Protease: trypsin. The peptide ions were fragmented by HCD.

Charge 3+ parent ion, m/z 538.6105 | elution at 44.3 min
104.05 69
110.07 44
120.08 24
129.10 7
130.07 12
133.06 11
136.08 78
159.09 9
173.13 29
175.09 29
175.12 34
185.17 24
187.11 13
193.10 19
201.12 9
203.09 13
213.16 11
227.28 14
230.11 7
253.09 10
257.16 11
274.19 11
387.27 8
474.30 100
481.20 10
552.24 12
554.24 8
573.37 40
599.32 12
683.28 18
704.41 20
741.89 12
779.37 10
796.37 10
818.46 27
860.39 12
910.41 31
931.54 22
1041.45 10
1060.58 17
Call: MAVDHEINMVSLVR
How sure: 99%
Modifications: none
Backbone bonds with an ion: 12 of 13
Peptide ends: one end was not made by the enzyme
Stretches of unproven order: V3-D4
Peaks accounted for: y4 = 474.30 | immonium M = 104.05 | immonium H = 110.07 | y5 = 573.37 | y1 = 175.12 | b8 = 910.41 | int. SL-CO = 173.13 | a2 = 175.09 | y7 = 818.46 | int. LV-CO = 185.17 | y8 = 931.54 | y6 = 704.41 | b6 = 683.28 | y9 = 1060.58 | int. VS = 187.11 | b2 = 203.09 | y10++ = 599.32 | y13++ = 741.89 | int. LV = 213.16 | y2 = 274.19 | y2-NH3 = 257.16 | int. VDHE = 481.20 | b7 = 796.37 | int. DH = 253.09 | b9 = 1041.45 | int. SL = 201.12 | b5 = 554.24 | y3 = 387.27